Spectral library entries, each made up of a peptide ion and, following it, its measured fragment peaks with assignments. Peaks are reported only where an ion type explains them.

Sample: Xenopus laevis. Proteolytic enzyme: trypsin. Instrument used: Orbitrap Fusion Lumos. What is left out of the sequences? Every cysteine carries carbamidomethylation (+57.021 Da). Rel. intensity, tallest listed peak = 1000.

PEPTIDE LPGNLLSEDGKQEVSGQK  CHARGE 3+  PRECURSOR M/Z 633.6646
129.102 / 445 y1-H2O
183.150 / 107 a2
269.124 / 194 int(PGN)
382.209 / 174 b4
419.228 / 144 y4
480.757 / 257 y9++
518.302 / 231 y5
595.970 / 532 y17+++
596.305 / 1000 y17+++ iso1
647.328 / 147 y6
702.857 / 266 y13++
775.387 / 170 y7
844.921 / 421 y16++
893.456 / 357 y17++
1291.613 / 128 y12
Match probability: 0.99